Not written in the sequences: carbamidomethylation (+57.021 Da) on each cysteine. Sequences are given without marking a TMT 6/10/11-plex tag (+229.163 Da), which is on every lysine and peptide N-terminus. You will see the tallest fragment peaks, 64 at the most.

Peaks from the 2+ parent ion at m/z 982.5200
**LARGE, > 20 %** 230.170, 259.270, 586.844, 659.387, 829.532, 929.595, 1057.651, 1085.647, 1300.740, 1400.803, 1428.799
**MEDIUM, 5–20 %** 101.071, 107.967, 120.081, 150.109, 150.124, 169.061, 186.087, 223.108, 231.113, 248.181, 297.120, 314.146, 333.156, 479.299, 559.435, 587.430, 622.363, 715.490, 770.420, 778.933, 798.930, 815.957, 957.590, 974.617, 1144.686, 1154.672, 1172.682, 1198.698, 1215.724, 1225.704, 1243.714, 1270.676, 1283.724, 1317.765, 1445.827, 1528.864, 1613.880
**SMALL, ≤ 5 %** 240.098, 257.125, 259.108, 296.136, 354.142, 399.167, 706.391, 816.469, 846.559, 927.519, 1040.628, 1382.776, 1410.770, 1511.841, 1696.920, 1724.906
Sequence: KQNQQSAGQQGQFG
ID confidence: very high, 99%
PTMs: only the fixed ones
Calculated monoisotopic mass: 1963.0277 Da
Explained intensity: 62%
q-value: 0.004
Protein match: Small, acid-soluble spore protein gamma-type (sspE, P07784)
Taxon: Bacillus subtilis
Cleavage: one end was not made by the enzyme
Residues the ladder does not order: F13-G14
Peak labels: y2 223.108, b1 587.430, b2 715.490, b3 829.532, b4 957.590, b5 1085.647, b6 1172.682, b7 1243.714, b7 2+ 622.363, b8 1300.740, b9 1428.799, b10 2+ 778.933, b11 1613.880, y3-H2O 333.156, b6-H2O 1154.672, b7-H2O 1225.704, b8-NH3 1283.724, b9-NH3 2+ 706.391, b10-NH3 2+ 770.420, b11-NH3 2+ 798.930, b12-NH3 1724.906, a1 559.435, a4 929.595, a5 1057.651, a6 1144.686, a7 1215.724, a9 1400.803, int GQ 186.087, int QQ 257.125, int GQQ 314.146, immonium Q 101.071, immonium F 120.081, cleaved tag 230.170

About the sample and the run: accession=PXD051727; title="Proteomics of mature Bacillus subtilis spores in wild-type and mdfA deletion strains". The analysed material came from Bacillus subtilis PY79. Recorded for this sample: strain: PY79; material: mature spores; extract: high pH reversed-phase peptide fraction; fraction: 5. The sample was digested using trypsin. Spectrometer: Orbitrap Fusion.